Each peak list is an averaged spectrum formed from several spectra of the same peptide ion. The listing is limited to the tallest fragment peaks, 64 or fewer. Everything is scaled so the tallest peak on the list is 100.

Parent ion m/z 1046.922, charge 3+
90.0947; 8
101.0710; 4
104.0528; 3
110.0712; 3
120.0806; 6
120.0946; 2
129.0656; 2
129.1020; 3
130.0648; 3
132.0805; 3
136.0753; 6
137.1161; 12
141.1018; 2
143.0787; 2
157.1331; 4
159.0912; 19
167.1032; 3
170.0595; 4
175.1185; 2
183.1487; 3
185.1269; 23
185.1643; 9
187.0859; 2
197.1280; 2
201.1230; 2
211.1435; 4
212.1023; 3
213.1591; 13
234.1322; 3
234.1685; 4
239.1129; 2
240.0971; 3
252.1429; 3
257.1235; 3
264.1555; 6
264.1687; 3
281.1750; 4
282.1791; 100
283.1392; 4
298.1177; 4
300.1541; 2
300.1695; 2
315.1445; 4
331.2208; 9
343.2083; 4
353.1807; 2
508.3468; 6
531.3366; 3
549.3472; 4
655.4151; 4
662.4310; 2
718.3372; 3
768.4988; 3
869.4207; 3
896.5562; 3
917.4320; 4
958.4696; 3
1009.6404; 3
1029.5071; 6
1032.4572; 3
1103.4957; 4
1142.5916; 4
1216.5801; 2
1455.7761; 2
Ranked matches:
  ALDK(+8)LIVKPNAVNGELSEDDIQLFPLLR(+10) (confidence 0.90)
Mods: a heavy SILAC label on K4 and a heavy SILAC label on R28 | Share of listed intensity explained: 18% | Bonds covered: 10 of 27 | Protein: Glutaredoxin 2 (grxB, P0AC59) | Taxon: Escherichia coli | Order taken from the database: A1-L2, K4-L5, V7-L16, S17-D20, P25-R28
Assignments: b2 (185.1269), immonium F (120.0806), y4 (508.3468), immonium Q (101.0710), b5 (549.3472), a2 (157.1331), y5 (655.4151), y7 (896.5562), y8 (1009.6404), y6 (768.4988), b5-H2O (531.3366), b6 (662.4310), b3 (300.1541), y12 (1455.7761)

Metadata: The biological source of the sample is Escherichia coli. Fragmentation by HCD.